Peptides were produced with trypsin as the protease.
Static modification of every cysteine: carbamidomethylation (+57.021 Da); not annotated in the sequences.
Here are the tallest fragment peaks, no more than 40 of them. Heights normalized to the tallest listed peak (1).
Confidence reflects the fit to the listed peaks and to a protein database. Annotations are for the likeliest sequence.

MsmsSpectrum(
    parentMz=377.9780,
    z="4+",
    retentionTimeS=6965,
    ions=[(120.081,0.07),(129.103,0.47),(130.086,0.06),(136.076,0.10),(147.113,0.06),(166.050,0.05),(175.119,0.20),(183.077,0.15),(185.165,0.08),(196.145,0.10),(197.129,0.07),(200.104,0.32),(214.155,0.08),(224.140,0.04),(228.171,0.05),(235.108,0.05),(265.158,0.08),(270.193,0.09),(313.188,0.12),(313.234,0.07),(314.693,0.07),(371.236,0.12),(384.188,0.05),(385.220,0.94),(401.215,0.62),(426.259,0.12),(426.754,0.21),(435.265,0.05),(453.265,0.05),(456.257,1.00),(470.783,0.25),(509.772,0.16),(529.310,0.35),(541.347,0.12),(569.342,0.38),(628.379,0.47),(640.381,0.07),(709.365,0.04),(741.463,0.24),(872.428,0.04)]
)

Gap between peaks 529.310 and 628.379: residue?
The interval measures 99.069 and matches valine (V), residue mass 99.068.

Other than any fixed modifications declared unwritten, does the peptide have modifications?
No, none to report.

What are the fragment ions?
175.12 -> y(1) +R; 401.22 -> y(3) +PE; 529.31 -> y(4) +K; 265.16 -> y(4)(2+); 628.38 -> y(5) +V; 314.69 -> y(5)(2+); 741.46 -> y(6) +I; 371.24 -> y(6)(2+); 435.27 -> y(7)(2+) +Q; 470.78 -> y(8)(2+) +A; 270.19 -> b(2) +RL; 385.22 -> b(3) +D; 456.26 -> b(4) +A; 569.34 -> b(5) +L; 640.38 -> b(6) +A; 384.19 -> y(3)-17; 426.26 -> y(7)-18(2+); 426.75 -> y(7)-17(2+); 541.35 -> a(5); 200.10 -> AQ internal; 228.17 -> VK internal; 313.19 -> LAQ internal

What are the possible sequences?
#1 RLDALAQIVKPER: 99%

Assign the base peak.
The ion b(4) gives the peak at m/z 456.257; it corresponds to the first 4 residues (RLDA), charge 1+.

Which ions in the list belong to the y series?
y1, y3, y4, y5, y6, y7 and y8.

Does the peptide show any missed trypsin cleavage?
Count: 1. Location: after R1.